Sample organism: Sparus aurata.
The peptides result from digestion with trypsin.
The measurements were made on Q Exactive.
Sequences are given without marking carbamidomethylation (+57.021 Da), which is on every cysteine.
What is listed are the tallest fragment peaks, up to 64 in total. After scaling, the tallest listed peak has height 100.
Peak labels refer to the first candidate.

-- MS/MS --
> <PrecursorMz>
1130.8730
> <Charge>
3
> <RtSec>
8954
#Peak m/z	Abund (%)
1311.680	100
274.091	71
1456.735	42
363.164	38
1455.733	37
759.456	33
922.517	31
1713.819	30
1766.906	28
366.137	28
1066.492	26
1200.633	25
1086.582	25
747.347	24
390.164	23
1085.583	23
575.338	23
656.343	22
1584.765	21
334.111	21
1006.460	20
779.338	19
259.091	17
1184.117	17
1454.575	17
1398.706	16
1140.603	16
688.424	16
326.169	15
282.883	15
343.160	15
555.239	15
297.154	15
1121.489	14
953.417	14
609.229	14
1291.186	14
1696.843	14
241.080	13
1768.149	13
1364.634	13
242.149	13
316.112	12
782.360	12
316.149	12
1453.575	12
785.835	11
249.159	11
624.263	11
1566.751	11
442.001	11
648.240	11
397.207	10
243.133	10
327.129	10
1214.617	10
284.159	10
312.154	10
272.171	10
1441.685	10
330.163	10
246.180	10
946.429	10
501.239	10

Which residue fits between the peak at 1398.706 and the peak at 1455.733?
The two peaks differ by 57.027; this matches glycine (G), residue mass 57.021.

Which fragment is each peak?
241.08 internal EE-H2O, 243.13 internal IE, 246.18 y2, 259.09 internal EE, 312.15 internal LTD-H2O, 316.11 internal EEG, 316.15 internal SVE, 330.16 internal LTD, 343.16 internal NLD, 363.16 b3, 390.16 internal PEY, 575.34 y5, 609.23 b5, 624.26 internal PEYYA, 648.24 b6-H2O, 656.34 y11^2+, 688.42 y6, 759.46 y7, 779.34 b7, 922.52 y8, 1006.46 b9, 1085.58 y9, 1086.58 y9 isotope, 1121.49 b10, 1214.62 y10, 1311.68 y11, 1398.71 y12, 1455.73 y13, 1456.74 y13 isotope, 1566.75 y14-H2O, 1584.77 y14, 1713.82 y15

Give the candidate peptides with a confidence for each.
SQFMDGINLDIEQSVEEGSPEYYALTDLVK, probability 99%

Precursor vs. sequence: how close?
Error in ppm: +3.3 (calculated m/z 1130.8693).

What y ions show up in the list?
y2, y5, y6, y7, y8, y9, y10, y11, y12, y13, y14 and y15.